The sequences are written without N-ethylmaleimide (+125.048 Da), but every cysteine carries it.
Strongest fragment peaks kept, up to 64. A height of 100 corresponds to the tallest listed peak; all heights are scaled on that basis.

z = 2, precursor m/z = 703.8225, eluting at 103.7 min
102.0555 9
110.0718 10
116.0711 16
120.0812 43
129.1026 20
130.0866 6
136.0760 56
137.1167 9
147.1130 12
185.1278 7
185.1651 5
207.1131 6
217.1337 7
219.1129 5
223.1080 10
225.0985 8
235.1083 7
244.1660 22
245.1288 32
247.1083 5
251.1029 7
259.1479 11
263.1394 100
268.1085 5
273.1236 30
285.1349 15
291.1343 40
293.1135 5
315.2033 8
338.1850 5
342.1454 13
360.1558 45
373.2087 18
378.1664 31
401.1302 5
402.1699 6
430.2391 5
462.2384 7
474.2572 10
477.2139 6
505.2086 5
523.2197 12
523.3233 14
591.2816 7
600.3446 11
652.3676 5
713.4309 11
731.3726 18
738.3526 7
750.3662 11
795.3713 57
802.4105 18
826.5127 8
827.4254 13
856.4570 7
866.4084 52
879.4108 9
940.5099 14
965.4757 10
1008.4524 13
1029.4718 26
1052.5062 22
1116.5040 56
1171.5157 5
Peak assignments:
ion	m/z
y1 +K	147.1130
y2 +P	244.1660
y3 +A	315.2033
y4 +M[Oxidation]	462.2384
y5 +E	591.2816
y6 +F	738.3526
y7 +G	795.3713
y8 +A	866.4084
y9 +Y	1029.4718
y10 +S	1116.5040
b2 +[Acetyl]-TF	291.1343
b3 +S	378.1664
y1-18	129.1026
y1-17	130.0866
y7-64	731.3726
y8-64	802.4105
y9-64	965.4757
y10-64	1052.5062
b2-18	273.1236
b3-18	360.1558
b4-18	523.2197
a1	116.0711
a2	263.1394
int(FS-28)	207.1131
int(SY-28)	223.1080
int(FS)	235.1083
int(SY)	251.1029
E immonium	102.0555
F immonium	120.0812
Y immonium	136.0760
Matches:
* [Acetyl]-TFSYAGFEM[Oxidation]APK (likely)
Neutral mass: 1405.630 Da

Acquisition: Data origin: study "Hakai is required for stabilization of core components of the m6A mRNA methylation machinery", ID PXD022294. Biological source: Drosophila melanogaster. Peptides were generated by digestion with trypsin. The fragmentation method was HCD, and the measurements were made on Q Exactive Plus.